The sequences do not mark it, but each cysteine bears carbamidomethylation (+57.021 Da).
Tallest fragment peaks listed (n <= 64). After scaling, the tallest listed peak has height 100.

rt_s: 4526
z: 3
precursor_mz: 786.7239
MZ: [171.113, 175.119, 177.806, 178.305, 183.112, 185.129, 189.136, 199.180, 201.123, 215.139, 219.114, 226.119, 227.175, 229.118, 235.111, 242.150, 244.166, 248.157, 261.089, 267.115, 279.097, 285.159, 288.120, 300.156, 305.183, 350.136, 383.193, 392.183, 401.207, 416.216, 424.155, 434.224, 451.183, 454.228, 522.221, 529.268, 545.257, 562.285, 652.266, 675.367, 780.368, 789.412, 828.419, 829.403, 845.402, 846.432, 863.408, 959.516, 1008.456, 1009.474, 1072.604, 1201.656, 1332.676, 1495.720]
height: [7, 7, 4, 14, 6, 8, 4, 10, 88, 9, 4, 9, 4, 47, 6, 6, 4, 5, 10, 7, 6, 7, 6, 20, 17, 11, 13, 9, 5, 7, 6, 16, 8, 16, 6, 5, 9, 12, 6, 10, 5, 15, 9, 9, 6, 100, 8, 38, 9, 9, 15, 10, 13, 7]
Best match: DLATAYDIYMELIGNLQEGTK (0.99)
Modified residues: none; Chemical formula: C104H164N24O36S; Monoisotopic mass: 2357.1461 Da; Error: +1.6 ppm; Cleavages seen: 15 of 20; Precursor neutral mass: 2357.150 Da
Annotated peaks: {"y(2)+": 248.157, "y(3)+": 305.183, "y(4)+": 434.224, "y(5)+": 562.285, "y(6)+": 675.367, "y(7)+": 789.412, "y(8)+": 846.432, "y(9)+": 959.516, "y(10)+": 1072.604, "y(11)+": 1201.656, "y(12)+": 1332.676, "y(13)+": 1495.720, "b(2)+": 229.118, "b(3)+": 300.156, "b(4)+": 401.207, "b(8)+": 863.408, "y(4)-H2O+": 416.216, "y(5)-NH3+": 545.257, "y(8)-H2O+": 828.419, "y(8)-NH3+": 829.403, "b(4)-H2O+": 383.193, "b(5)-H2O+": 454.228, "b(8)-H2O+": 845.402, "b(9)-H2O+": 1008.456, "a(2)+": 201.123, "int. IG": 171.113, "int. LA": 185.129, "int. LI-CO": 199.180, "int. LI": 227.175, "int. LQ": 242.150, "int. ME": 261.089, "int. YD": 279.097, "int. EGT": 288.120, "int. AYD": 350.136, "int. YDI": 392.183, "int. YME": 424.155, "int. TAYD": 451.183}

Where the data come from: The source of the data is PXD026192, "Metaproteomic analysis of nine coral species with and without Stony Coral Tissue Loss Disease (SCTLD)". The sample: organism: Dichocoenia stokesii; material: coral nubbin (tissue with skeleton). The proteins underwent trypsin digestion. The instrument was Orbitrap Fusion Lumos.